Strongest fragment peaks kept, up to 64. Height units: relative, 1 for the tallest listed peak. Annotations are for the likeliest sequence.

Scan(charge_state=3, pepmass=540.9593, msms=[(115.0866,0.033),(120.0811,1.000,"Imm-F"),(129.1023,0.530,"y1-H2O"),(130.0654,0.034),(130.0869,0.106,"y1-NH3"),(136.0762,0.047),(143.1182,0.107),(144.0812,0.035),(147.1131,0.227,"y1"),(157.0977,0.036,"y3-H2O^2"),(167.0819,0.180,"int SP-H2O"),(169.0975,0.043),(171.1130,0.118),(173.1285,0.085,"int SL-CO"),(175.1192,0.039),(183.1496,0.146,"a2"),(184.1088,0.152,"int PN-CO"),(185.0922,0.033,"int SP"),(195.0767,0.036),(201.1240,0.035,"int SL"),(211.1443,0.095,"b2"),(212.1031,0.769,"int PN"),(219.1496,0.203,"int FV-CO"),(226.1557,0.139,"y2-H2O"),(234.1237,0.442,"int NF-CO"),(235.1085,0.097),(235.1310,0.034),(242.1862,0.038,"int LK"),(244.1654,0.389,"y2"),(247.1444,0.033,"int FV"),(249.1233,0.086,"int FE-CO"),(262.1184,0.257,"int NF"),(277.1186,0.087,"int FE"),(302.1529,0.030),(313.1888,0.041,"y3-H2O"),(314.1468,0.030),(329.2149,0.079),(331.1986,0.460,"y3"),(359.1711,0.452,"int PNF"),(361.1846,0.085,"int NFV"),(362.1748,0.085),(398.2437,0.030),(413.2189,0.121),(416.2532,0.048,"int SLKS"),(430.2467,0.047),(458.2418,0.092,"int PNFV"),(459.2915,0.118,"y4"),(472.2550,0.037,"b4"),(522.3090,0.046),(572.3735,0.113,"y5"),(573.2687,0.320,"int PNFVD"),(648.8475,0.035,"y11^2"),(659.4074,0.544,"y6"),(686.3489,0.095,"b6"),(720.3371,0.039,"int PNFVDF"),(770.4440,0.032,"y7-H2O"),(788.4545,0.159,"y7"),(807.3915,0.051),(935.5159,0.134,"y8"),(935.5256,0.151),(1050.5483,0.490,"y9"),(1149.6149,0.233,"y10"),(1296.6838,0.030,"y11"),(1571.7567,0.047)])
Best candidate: IPNFVDFESLKSPK
How sure: high, 99%
Mods: none; Molecular formula: C76H117N17O22; Bonds covered: 12 of 13; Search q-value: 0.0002; Order taken from the database: I1-P2

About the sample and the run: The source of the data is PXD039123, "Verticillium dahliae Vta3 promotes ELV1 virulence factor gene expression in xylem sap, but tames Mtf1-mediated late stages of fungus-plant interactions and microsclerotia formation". In terms of species, the sample is from Verticillium dahliae JR2. The sample: strain: JR2; material: mycelium; medium: potato dextrose medium; time: 5 days growth; extract: GFP-Trap pull-down eluate. The protein sample was treated with trypsin for digestion. Acquisition was done on Q Exactive HF. These are deconvoluted peaks, so an ion of higher charge, the precursor included, can appear at its 1+ m/z.